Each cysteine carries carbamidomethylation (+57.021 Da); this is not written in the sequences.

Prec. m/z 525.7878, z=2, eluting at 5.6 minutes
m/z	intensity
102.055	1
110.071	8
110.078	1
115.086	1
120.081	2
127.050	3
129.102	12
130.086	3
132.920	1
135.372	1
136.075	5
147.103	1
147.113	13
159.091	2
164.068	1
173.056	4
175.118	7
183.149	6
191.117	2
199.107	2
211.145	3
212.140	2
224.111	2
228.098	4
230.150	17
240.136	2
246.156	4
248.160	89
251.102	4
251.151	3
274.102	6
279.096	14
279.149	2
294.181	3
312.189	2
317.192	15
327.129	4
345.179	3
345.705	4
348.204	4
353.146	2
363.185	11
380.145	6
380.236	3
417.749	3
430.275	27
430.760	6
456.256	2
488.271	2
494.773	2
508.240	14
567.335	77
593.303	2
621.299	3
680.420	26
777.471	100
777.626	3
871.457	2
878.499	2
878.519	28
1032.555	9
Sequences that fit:
1. GDTPLHIAAR [very strong, 99%]
Mods: none | Monoisotopic mass: 1049.5618 Da | Matched intensity: 57%
Matched peaks:
102.055	1	unassigned
110.071	8	Imm-H
110.078	1	unassigned
115.086	1	unassigned
120.081	2	unassigned
127.050	3	unassigned
129.102	12	unassigned
130.086	3	unassigned
132.920	1	unassigned
135.372	1	unassigned
136.075	5	unassigned
147.103	1	unassigned
147.113	13	unassigned
159.091	2	unassigned
164.068	1	unassigned
173.056	4	b2
175.118	7	y1
183.149	6	int PL-CO
191.117	2	unassigned
199.107	2	int TP
211.145	3	int PL
212.140	2	unassigned
224.111	2	unassigned
228.098	4	unassigned
230.150	17	unassigned
240.136	2	unassigned
246.156	4	y2
248.160	89	unassigned
251.102	4	unassigned
251.151	3	int LH
274.102	6	b3
279.096	14	unassigned
279.149	2	unassigned
294.181	3	int TPL-H2O
312.189	2	int TPL
317.192	15	y3
327.129	4	unassigned
345.179	3	unassigned
345.705	4	unassigned
348.204	4	int PLH
353.146	2	b4-H2O
363.185	11	unassigned
380.145	6	unassigned
380.236	3	unassigned
417.749	3	unassigned
430.275	27	y4
430.760	6	y8-H2O^2
456.256	2	unassigned
488.271	2	y9-H2O^2
494.773	2	unassigned
508.240	14	unassigned
567.335	77	y5
593.303	2	a6
621.299	3	b6
680.420	26	y6
777.471	100	y7
777.626	3	unassigned
871.457	2	unassigned
878.499	2	unassigned
878.519	28	y8
1032.555	9	unassigned

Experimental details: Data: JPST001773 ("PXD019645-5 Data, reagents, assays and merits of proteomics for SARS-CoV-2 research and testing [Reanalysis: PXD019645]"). Protease: trypsin. The instrument in this experiment was Orbitrap Fusion Lumos.